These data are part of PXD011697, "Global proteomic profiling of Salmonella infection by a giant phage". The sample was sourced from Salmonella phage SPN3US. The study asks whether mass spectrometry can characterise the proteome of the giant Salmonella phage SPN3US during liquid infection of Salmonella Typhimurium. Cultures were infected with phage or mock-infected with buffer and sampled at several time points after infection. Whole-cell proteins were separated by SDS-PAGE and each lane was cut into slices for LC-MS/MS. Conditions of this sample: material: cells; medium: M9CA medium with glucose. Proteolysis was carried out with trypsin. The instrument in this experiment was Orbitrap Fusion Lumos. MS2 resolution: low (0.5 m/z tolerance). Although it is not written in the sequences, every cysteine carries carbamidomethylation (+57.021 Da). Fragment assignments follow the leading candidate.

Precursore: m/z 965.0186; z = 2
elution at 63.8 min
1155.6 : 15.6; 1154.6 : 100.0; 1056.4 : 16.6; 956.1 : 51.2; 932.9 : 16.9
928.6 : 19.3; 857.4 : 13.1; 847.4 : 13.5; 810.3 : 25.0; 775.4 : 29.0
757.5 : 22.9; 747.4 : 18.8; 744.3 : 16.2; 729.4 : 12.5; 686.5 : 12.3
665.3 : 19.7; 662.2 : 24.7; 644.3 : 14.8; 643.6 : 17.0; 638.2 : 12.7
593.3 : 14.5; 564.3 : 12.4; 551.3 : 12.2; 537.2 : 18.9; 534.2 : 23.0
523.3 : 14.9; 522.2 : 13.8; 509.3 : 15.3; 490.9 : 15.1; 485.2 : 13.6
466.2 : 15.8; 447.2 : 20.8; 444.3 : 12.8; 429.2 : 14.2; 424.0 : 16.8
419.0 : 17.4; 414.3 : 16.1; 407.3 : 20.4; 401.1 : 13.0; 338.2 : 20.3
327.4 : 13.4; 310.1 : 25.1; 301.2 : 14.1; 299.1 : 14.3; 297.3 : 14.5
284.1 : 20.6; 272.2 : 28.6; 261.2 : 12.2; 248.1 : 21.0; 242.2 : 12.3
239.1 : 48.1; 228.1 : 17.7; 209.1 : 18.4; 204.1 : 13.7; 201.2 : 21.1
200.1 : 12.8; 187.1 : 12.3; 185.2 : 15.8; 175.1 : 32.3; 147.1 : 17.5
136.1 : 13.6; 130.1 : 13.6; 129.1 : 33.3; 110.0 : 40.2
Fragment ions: 175.1: y1, 239.1: b2, 310.1: b3, 429.2: b4-H2O, 444.3: y4, 447.2: b4, 534.2: b5, 644.3: b6-H2O, 662.2: b6, 744.3: y7, 747.4: a7, 775.4: b7, 857.4: y8, 928.6: y9, 956.1: precursor-H2O²⁺, 1154.6: y11, 1155.6: y11 13C
Top candidate: HTAHSQLPEAITQAVIGR
Confidence: very high
Close rivals: none found
PTMs: none; Theoretical neutral mass: 1928.0228 Da; Explained intensity: 37%; Bond coverage: 11 of 17; Measured neutral mass: 1928.023 Da; Order taken from the database: H1-T2, P8-E9, T12-A14, V15-G17